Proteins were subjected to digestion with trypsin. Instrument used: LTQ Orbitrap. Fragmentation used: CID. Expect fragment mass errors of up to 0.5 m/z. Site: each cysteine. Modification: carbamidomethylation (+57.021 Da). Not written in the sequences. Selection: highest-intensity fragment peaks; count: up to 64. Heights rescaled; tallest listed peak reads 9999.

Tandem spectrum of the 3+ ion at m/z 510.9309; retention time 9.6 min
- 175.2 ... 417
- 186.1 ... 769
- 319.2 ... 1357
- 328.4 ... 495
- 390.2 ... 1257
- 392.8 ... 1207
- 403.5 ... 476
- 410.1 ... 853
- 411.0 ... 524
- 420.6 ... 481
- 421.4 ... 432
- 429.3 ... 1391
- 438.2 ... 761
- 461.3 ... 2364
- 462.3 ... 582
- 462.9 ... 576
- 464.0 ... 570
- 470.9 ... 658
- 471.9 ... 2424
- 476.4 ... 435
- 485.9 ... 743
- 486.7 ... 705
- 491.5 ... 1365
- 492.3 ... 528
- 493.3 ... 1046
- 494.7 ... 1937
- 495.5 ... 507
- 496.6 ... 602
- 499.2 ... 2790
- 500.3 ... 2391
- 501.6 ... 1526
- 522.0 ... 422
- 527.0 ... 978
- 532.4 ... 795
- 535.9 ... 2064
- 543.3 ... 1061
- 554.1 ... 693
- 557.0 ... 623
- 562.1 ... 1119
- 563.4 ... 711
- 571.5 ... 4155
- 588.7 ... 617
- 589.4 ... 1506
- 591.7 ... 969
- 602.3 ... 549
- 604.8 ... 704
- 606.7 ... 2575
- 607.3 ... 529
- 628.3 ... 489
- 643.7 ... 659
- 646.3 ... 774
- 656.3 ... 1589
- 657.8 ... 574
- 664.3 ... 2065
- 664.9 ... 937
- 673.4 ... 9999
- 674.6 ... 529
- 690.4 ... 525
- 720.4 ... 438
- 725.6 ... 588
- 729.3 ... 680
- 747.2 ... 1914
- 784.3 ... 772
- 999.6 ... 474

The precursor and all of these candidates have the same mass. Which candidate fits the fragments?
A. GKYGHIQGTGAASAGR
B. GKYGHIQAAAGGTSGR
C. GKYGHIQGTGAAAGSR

C, namely GKYGHIQGTGAAAGSR. Compare the matched b and y ions: 24 for A, 19 for B and 26 for C.

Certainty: very high, 99%
Assigned peaks:
b2	186.1
y3	319.2
y4	390.2
b7 2+	392.8
y10-H2O 2+	429.3
y10 2+	438.2
y5	461.3
y5 M+1	462.3
b9 2+	471.9
b10-H2O 2+	491.5
y11 2+	494.7
b11-H2O 2+	527.0
y6	532.4
b11 2+	535.9
b5	543.3
b12 2+	571.5
y7	589.4
y13 2+	591.7
b13 2+	606.7
b6	656.3
y14 2+	673.4
y8	690.4
b10	999.6